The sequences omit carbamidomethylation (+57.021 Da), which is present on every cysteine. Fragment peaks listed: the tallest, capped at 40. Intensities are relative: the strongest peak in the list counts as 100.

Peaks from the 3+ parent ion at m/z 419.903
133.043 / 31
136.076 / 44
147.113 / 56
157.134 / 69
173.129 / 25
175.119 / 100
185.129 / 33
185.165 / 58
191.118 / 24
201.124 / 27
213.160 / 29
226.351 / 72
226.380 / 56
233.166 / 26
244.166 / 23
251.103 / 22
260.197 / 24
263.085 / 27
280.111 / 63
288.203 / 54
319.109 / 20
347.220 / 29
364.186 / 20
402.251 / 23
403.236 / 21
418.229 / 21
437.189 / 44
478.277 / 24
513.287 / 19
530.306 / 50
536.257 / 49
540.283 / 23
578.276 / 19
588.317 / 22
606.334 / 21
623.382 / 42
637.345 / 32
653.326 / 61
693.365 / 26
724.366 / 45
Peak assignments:
mz,ion
147.113,y1
260.197,y2
623.382,y5
437.189,b4
536.257,b5
402.251,y7-H2O^2
136.076,immonium Y
Top hit: NHGQVVSYLLK
Confidence: 99%
Backbone bonds with an ion: 5 of 10
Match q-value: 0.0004
Organism: Homo sapiens
Order not fixed by the main ion series: N1-Q4, S7-L9

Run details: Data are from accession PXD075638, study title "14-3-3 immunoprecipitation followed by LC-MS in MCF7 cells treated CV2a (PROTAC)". Material from Homo sapiens was analysed. Experimental condition: strain: MCF7; material: cells; extract: pan-14-3-3 immunoprecipitation. Cleaved with trypsin. Recorded with HCD fragmentation (instrument: Orbitrap Exploris 480).